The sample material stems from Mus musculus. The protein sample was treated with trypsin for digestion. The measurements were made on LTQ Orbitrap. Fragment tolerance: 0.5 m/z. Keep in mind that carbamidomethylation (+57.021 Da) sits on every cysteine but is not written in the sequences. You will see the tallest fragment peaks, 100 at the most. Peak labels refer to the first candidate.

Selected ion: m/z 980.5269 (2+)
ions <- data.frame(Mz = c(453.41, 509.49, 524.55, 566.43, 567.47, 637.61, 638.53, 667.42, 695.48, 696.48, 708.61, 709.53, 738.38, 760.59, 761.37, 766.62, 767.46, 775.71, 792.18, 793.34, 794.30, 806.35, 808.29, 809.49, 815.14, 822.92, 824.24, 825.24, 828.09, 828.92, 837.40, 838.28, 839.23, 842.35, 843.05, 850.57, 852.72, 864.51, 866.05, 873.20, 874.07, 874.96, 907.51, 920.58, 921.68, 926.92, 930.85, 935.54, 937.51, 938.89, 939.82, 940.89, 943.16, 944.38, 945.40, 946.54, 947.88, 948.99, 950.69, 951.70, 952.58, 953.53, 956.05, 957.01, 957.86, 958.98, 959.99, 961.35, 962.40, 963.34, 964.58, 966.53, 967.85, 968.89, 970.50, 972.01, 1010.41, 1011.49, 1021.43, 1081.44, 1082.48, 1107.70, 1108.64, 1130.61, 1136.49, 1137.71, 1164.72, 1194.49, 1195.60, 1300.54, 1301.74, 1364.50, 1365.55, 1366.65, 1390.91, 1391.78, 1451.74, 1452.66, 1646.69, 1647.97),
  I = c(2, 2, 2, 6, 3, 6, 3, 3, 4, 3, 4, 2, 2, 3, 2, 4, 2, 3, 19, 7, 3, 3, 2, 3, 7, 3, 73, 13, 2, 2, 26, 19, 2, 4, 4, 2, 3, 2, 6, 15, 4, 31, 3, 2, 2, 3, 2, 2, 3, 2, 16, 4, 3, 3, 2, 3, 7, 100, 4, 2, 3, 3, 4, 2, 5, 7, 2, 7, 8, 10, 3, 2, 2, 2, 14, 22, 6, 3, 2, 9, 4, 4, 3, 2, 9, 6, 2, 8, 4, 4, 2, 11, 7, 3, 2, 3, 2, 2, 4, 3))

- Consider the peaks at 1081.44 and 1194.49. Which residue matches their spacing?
  Between the peaks lies a gap of 113.05, matching leucine or isoleucine (L/I), for which the residue mass is 113.08.

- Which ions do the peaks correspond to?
  824.24 → y8
1010.41 → y10
1081.44 → y11
1194.49 → y12
1364.50 → y14
1646.69 → y17
950.69 → b10
1136.49 → b12
1451.74 → b15
806.35 → y8-H2O
825.24 → y8 isotope
951.70 → b10 isotope
1011.49 → y10 isotope
1082.48 → y11 isotope
1195.60 → y12 isotope
1365.55 → y14 isotope
1452.66 → b15 isotope

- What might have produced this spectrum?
  IVTPGKGILAADESVGSM[Oxidation]AK (99%)

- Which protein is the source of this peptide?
  Fructose-bisphosphate aldolase C (Aldoc, P05063), residues 23 to 42.